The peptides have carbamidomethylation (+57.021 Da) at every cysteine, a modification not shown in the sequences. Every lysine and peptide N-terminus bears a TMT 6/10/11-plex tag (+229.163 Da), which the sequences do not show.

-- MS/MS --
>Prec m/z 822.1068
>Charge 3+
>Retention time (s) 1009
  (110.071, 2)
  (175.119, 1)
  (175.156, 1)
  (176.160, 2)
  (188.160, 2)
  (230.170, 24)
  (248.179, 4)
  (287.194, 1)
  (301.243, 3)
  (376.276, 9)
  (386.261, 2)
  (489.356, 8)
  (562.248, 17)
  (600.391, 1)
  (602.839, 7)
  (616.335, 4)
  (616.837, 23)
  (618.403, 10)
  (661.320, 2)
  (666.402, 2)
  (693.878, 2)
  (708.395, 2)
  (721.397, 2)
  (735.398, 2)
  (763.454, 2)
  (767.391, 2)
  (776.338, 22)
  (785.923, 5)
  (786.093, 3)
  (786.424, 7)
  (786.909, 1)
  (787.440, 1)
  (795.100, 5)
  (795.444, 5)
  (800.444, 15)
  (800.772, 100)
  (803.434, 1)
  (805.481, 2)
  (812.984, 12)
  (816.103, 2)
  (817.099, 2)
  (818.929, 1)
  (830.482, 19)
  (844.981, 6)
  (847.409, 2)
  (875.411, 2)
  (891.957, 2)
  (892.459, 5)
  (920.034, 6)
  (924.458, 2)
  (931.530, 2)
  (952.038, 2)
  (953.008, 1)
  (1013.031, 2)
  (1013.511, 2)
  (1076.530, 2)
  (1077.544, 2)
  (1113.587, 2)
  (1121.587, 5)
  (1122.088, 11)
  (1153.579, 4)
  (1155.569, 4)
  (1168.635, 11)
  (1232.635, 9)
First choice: GCDVDVKPGM[+15.9949]TPDELK, 0.99
Formula: C97[13C]12H181N22[15N]3O34S2
Precursor error: +1.1 ppm
Matched intensity: 70%
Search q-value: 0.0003
From protein: D-3-phosphoglycerate dehydrogenase (D0Y83_07260, A0A5P6NAW8)
Residues: 24-39
Taxon: Qipengyuania flava
Neutral mass: 2463.299 Da
Order not fixed by the main ion series: C2-D3, P8-G9, P12-D13
Fragment ions: y1 (376.28) | y2 (489.36) | y3 (618.40) | y5 (830.48) | y6 (931.53) | y9 (1232.64) | y10 2+ (795.44) | y11 2+ (844.98) | y13 2+ (952.04) | b1 (287.19) | b3 (562.25) | b4 (661.32) | b5 (776.34) | b6 (875.41) | b7 2+ (616.84) | b9 2+ (693.88) | b10 2+ (767.39) | y3-H2O (600.39) | y9-CH4SO (1168.64) | y10-CH4SO 2+ (763.45) | y11-CH4SO 2+ (812.98) | y13-CH4SO 2+ (920.03) | precursor-CH4SO 3+ (800.77) | precursor-H2O 3+ (816.10) | intact tag (230.17)

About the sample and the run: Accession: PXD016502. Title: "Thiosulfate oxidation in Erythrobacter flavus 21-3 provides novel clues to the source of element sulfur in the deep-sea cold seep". Species sampled: Qipengyuania flava. Experimental condition: strain: 21-3; genome: CP032228; material: cells; genotype: wild type; medium: 2216E marine broth in artificial seawater. Digestion protease: trypsin. Fragmentation by HCD; spectra measured on Q Exactive Plus.